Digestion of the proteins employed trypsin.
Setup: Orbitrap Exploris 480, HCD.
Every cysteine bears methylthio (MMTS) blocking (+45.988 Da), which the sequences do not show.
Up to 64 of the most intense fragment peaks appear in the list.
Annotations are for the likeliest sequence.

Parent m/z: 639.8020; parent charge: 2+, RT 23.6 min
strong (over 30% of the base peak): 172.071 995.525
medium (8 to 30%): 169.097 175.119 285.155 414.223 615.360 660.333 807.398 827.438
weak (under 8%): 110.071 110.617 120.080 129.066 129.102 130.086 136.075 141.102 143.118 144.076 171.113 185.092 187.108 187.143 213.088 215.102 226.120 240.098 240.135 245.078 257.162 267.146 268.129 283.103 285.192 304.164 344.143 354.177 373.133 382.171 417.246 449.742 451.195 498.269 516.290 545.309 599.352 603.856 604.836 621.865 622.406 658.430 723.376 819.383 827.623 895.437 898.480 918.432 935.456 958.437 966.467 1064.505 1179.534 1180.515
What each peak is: [(120.080, "imm(F)"), (175.119, "y1"), (187.108, "a2"), (215.102, "b2"), (304.164, "y2"), (344.143, "b3"), (417.246, "y3"), (545.309, "y4"), (660.333, "y5"), (807.398, "y6"), (918.432, "y7-NH3"), (935.456, "y7"), (1064.505, "y8"), (1179.534, "y9")]
Leading candidate: VDEQFDQLER (prob. 99%)
PTMs: none
Elemental formula: C54H83N15O21
Precursor error: +0.5 ppm
Cleavages seen: 9 of 9
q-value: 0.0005
Precursor neutral mass: 1277.589 Da
Stretches of unproven order: none